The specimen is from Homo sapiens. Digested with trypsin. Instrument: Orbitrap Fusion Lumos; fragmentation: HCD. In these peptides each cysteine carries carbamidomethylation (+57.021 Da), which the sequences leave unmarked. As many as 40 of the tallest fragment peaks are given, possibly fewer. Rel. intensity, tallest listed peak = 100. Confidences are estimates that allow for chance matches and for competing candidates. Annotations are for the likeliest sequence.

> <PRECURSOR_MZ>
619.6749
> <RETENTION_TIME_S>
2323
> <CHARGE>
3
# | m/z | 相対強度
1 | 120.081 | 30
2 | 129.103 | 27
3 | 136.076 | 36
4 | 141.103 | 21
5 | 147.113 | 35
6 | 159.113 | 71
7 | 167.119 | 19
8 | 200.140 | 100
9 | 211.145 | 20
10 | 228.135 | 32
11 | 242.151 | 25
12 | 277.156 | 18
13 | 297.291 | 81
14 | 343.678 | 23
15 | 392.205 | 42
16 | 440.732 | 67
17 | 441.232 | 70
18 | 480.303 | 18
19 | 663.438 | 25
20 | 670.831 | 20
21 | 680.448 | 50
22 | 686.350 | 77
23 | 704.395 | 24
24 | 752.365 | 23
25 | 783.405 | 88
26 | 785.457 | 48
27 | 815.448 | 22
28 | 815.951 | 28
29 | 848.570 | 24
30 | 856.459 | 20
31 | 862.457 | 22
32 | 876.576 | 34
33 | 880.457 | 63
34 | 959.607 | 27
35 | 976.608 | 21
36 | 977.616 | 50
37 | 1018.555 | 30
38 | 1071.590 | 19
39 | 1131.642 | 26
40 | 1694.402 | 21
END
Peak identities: 147.113: y1 | 704.395: y6 | 1018.555: y9 | 1131.642: y10 | 815.448: y14^2 | 228.135: b2 | 129.103: y1-H2O | 200.140: a2 | 815.951: y14^2 13C
Suggested sequence: NLLQEQLNSLSNDIKK
Match probability: 90%
Modified residues: none
Formula: C79H137N23O28
Bond coverage: 5 of 15
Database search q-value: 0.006